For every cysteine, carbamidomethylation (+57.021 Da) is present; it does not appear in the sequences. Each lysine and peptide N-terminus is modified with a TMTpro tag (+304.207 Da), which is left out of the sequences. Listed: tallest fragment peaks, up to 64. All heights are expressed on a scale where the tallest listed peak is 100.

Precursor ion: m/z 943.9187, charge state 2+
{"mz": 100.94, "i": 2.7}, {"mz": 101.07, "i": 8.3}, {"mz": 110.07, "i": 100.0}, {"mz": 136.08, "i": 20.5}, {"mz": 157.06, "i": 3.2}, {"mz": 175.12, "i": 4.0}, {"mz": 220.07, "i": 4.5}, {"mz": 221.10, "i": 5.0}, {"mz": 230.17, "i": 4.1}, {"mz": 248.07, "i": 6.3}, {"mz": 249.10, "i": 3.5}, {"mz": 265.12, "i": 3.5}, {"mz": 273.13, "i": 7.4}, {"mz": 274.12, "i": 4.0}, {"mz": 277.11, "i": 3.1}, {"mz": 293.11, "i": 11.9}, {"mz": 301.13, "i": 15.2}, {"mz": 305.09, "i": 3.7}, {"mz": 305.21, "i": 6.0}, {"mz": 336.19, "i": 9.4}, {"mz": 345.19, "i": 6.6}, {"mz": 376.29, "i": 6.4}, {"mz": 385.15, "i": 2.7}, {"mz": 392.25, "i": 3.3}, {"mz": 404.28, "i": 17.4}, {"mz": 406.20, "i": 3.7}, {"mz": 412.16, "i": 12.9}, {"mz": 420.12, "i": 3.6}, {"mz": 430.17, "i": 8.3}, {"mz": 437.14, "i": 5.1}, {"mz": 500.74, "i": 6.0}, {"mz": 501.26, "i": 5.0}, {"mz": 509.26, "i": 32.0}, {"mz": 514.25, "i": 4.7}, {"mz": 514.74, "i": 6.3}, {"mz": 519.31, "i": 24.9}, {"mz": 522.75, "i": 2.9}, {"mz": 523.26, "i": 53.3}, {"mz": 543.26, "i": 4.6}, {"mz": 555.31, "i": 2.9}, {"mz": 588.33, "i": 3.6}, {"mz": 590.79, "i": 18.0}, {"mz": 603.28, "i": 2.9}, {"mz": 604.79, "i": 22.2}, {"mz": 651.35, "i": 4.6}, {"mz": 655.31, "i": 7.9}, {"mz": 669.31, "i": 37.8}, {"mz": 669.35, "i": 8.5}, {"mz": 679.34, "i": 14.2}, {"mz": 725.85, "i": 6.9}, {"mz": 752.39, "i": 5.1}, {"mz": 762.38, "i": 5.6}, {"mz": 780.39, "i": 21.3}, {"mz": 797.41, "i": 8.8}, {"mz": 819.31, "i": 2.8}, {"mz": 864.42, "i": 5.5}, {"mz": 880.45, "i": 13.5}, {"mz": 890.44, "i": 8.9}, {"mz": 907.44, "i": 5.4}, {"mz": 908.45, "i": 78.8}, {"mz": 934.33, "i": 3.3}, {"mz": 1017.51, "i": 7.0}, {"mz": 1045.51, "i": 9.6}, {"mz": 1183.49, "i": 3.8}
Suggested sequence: VDCTQHYELCSGN
Certainty: very strong
Other possibilities: none
Molecular formula: C71[13C]7H120N20[15N]2O28S2 | Monoisotopic mass: 1885.8259 Da | Cleavages seen: 10 of 12 | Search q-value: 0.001 | Cleavage: one end was not made by the enzyme | Residues whose order the peaks leave open: S11-N13
Fragment matches: 101.07 = immonium Q, 110.07 = immonium H, 136.08 = immonium Y, 220.07 = internal-CS-CO, 248.07 = internal-CS, 265.12 = internal-YE-CO, 273.13 = internal-HY-CO, 274.12 = internal-LC, 277.11 = y3, 293.11 = internal-YE, 301.13 = internal-HY, 305.09 = internal-CSG, 305.21 = cleaved tag, 376.29 = a1, 404.28 = b1, 406.20 = internal-YEL, 412.16 = internal-HYE-H2O, 420.12 = y4-NH3, 430.17 = internal-HYE, 437.14 = y4, 514.25 = b6-H2O++, 514.74 = b6-NH3++, 519.31 = b2, 523.26 = b6++, 543.26 = internal-HYEL, 604.79 = b7++, 651.35 = a3, 669.31 = b8++, 679.34 = b3, 725.85 = b9++, 752.39 = a4, 762.38 = b4-H2O, 780.39 = b4, 880.45 = a5, 890.44 = b5-H2O, 908.45 = b5, 1017.51 = a6, 1045.51 = b6

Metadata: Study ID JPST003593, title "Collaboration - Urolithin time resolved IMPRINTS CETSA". Taxon: Homo sapiens. Recorded for this sample: strain: HEK293; material: cells; fraction: 2. The digest was prepared with trypsin. Mass spectrometer: Q Exactive. Fragmentation method: HCD.